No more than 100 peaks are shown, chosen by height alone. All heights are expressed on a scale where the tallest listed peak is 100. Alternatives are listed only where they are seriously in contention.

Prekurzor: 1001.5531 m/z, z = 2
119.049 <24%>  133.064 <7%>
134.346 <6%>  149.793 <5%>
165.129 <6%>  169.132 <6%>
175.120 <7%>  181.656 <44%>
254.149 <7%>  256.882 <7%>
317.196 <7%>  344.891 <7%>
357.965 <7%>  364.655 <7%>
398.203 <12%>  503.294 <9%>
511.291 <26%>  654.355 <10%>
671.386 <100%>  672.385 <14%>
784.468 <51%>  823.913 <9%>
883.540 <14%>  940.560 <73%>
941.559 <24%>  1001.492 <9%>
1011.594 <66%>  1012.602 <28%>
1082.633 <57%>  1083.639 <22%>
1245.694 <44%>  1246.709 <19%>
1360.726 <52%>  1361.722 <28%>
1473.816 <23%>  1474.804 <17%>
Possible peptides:
1) GSLGTLLDYAAGVIPASQIR (0.99)
Mods: none
Formula: C89H148N24O28
Theoretical neutral mass: 2001.0895 Da
Precursor error: +1.1 ppm
Explained intensity: 77%
Backbone bonds with an ion: 11 of 19
Protein's organism: Mycobacterium tuberculosis
Order taken from the database: G1-L6, P15-A16, S17-I19
Ion assignments: y1+ 175.120; b5-H2O+ 398.203; y4+ 503.294; b6-H2O+ 511.291; y6-NH3+ 654.355; y6+ 671.386; y6+ M+1 672.385; y7+ 784.468; y8+ 883.540; y9+ 940.560; y9+ M+1 941.559; y10+ 1011.594; y10+ M+1 1012.602; y11+ 1082.633; y11+ M+1 1083.639; y12+ 1245.694; y13+ 1360.726; y13+ M+1 1361.722; y14+ 1473.816

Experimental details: The sample was sourced from Mycobacterium tuberculosis H37Rv. The protease here was trypsin. These spectra were measured on Orbitrap Eclipse.